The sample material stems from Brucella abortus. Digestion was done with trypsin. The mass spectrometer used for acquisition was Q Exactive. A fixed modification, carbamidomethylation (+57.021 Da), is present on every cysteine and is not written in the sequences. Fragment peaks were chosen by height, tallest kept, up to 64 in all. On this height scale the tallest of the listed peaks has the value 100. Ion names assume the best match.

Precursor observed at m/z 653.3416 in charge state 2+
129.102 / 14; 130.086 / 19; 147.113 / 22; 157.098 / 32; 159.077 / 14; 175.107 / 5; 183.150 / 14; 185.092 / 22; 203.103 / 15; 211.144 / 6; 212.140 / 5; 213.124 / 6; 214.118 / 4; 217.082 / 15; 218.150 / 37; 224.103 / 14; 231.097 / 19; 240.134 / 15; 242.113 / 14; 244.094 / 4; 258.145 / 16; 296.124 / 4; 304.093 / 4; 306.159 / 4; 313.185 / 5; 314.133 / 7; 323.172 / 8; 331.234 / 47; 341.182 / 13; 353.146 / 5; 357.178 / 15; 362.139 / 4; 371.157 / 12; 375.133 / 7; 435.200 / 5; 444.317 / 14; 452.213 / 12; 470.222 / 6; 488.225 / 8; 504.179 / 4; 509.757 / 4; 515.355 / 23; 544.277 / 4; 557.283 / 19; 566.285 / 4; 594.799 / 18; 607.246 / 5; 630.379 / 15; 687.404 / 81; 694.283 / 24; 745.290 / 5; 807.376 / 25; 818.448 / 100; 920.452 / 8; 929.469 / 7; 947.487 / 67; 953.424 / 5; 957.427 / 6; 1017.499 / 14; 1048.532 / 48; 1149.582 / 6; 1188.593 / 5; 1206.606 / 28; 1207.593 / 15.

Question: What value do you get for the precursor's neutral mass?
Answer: Mass (neutral) 1304.669 Da, computed as (m/z − 1.00728) × 2.

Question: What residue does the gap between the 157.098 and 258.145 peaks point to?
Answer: The difference is 101.047, which corresponds to threonine (T), residue mass 101.048.

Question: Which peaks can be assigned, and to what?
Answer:
129.10: a2
130.09: y1-NH3
147.11: y1
157.10: b2
159.08: int(GT)
175.11: int(TT-CO)
185.09: int(TT-H2O)
203.10: int(TT)
218.15: y2
231.10: int(TE)
240.13: b3-H2O
244.09: int(GDA)
258.15: b3
331.23: y3
341.18: b4-H2O
357.18: int(GDAI)
362.14: int(TEM)
375.13: int(MGDA)
444.32: y4
470.22: b5-H2O
515.36: y5
566.29: y11-H2O++
594.80: y12-H2O++
630.38: y6
687.40: y7
818.45: y8
929.47: y9-H2O
947.49: y9
957.43: b10-H2O
1048.53: y10
1149.58: y11
1188.59: y12-H2O
1206.61: y12

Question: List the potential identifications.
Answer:
- VGTTEMGDAILAK | 0.99